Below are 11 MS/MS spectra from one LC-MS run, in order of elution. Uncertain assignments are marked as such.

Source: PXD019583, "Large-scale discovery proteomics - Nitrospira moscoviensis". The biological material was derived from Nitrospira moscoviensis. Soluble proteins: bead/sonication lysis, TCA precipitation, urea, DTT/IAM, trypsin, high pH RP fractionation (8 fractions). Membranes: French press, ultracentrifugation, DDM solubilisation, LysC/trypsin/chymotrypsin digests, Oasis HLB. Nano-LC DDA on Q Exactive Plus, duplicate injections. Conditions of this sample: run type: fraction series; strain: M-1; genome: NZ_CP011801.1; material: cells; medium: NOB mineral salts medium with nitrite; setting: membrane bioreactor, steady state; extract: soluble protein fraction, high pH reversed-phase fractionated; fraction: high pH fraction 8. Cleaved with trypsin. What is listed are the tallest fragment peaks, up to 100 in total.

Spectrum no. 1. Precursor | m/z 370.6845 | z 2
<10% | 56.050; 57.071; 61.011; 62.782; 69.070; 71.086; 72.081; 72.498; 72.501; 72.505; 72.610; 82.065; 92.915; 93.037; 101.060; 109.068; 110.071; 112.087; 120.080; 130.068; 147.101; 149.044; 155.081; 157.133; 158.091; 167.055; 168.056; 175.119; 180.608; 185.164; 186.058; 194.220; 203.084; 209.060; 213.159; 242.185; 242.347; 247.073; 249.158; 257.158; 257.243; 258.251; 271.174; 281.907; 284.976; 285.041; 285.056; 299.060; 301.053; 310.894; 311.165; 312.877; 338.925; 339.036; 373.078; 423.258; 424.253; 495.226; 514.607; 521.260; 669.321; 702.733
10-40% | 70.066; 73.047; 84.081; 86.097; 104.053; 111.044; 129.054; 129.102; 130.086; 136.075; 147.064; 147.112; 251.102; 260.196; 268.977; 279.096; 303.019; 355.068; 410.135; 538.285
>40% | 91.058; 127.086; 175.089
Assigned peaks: no assignments
Top candidate: no peptide assigned

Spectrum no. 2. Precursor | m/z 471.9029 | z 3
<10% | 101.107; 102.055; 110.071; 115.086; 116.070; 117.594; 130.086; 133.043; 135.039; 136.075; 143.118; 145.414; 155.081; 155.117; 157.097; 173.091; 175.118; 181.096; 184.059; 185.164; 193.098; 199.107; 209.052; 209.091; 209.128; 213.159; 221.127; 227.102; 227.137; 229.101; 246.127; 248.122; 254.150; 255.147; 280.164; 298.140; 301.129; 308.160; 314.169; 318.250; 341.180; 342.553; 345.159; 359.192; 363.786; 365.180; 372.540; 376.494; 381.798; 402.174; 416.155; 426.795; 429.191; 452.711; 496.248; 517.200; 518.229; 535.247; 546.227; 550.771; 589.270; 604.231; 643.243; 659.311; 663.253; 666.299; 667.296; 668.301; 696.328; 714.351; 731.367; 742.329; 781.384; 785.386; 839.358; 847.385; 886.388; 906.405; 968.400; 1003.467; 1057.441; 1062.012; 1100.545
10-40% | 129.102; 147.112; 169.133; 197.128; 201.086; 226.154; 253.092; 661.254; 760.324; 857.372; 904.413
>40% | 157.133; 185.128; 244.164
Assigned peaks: no assignments
Top candidate: no confident match

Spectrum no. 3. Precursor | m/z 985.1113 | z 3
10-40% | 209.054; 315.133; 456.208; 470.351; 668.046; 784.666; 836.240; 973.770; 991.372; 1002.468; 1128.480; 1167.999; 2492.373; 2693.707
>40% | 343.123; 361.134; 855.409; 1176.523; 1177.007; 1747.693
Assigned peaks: no assignments
Top candidate: none found

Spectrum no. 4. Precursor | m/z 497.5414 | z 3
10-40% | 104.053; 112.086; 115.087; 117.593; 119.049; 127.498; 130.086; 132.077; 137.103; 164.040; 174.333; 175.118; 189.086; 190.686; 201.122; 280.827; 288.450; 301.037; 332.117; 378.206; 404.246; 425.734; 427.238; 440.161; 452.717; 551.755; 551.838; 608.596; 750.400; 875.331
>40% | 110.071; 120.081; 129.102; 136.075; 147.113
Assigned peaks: no assignments
Top candidate: not identified

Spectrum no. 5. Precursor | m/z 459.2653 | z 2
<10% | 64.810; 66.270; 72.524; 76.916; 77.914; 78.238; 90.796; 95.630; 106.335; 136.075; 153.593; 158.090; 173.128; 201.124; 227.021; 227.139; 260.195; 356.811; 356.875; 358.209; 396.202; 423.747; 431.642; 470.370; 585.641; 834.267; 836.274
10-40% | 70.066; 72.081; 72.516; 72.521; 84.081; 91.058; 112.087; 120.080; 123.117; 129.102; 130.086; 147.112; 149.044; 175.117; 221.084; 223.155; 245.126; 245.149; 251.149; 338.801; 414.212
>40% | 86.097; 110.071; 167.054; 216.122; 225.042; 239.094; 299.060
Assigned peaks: [(147.112, "y1 +K"), (260.195, "y2 +L"), (251.149, "b2 +HL"), (414.212, "b3 +Y"), (129.102, "y1-H2O"), (130.086, "y1-NH3"), (396.202, "b3-H2O"), (223.155, "a2"), (70.066, "P immonium"), (84.081, "K-NH3 immonium"), (86.097, "L/I immonium"), (110.071, "H immonium"), (120.080, "F immonium"), (136.075, "Y immonium")]
Top candidate: HLYPFLK (0.40)

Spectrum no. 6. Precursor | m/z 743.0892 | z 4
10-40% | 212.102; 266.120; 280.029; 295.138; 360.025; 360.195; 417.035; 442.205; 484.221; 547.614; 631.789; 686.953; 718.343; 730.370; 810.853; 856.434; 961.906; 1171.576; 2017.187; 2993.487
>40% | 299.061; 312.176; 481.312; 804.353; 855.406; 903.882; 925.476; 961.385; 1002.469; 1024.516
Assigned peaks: no assignments
Top candidate: not identified

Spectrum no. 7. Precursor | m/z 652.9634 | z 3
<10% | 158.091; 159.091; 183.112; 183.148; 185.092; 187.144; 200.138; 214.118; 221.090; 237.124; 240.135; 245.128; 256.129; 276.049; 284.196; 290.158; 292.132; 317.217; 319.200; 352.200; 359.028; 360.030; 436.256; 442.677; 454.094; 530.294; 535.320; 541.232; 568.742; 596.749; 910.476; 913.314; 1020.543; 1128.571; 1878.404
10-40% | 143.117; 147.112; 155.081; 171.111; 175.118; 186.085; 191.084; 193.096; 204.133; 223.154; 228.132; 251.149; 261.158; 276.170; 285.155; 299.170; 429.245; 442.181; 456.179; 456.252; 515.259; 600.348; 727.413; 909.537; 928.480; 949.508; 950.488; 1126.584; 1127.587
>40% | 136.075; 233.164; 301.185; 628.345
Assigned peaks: no assignments
Top candidate: unassigned
Several fragments fit a peptide of similar m/z: HITYLVNAAGYFKPTPFLDHTAK, charge 4, m/z 651.84; its peaks: y1 147.112, b2 251.149, y3 319.200, b3 352.200, b4 515.259, b5 628.345, b6 727.413, y10 1126.584

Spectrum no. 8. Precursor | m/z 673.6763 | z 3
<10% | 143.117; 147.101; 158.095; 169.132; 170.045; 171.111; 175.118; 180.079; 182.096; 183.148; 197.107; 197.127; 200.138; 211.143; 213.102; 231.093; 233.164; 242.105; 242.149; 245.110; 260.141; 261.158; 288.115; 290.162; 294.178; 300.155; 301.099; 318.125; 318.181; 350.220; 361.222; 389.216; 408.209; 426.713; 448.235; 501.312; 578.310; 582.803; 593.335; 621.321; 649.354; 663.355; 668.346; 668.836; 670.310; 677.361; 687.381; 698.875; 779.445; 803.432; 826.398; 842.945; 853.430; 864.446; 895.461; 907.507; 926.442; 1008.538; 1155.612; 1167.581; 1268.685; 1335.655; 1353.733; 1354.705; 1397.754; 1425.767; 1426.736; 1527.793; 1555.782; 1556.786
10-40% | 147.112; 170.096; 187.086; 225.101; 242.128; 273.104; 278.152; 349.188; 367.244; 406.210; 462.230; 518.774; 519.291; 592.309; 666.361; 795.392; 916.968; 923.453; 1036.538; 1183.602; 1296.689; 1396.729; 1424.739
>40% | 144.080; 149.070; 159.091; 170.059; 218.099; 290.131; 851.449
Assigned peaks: no assignments
Top candidate: unknown

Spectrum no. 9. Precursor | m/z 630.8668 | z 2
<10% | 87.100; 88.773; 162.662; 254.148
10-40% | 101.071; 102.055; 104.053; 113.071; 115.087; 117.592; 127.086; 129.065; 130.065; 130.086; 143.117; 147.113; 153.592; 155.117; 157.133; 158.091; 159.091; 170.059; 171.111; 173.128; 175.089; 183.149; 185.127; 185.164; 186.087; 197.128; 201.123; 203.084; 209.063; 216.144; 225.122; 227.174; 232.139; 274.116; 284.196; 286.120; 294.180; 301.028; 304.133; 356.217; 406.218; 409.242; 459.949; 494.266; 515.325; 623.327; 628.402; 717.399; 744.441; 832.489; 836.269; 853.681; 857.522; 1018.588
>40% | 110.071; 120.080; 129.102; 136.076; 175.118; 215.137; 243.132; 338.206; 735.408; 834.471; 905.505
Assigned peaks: no assignments
Top candidate: unknown

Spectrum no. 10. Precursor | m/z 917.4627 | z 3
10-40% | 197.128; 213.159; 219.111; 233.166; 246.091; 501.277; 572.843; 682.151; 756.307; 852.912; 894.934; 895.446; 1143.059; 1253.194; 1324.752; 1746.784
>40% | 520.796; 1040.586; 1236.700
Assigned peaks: [(1040.586, "y9"), (520.796, "y9²⁺"), (1236.700, "y11 +PV"), (219.111, "b2 +AF"), (197.128, "internal-PV"), (213.159, "internal-VL")]
Top candidate: AFVC[+57.0215]TTVSTAGGQFSPVPPVLIMQSR (0.60)

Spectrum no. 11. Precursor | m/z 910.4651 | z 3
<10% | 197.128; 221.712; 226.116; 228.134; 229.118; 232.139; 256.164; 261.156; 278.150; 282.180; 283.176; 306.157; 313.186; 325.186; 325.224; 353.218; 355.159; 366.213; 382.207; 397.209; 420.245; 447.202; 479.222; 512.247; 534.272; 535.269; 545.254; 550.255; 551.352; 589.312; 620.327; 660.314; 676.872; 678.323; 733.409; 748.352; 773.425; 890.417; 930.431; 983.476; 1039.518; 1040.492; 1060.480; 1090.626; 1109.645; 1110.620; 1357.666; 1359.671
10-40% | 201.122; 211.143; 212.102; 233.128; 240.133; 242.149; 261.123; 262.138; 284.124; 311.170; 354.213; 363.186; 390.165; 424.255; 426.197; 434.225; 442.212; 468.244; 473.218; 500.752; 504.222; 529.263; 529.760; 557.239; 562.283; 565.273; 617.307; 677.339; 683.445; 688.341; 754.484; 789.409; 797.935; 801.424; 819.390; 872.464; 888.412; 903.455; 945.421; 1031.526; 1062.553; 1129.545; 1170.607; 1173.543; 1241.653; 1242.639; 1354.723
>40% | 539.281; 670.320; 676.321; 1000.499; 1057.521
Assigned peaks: no assignments
Top candidate: no peptide assigned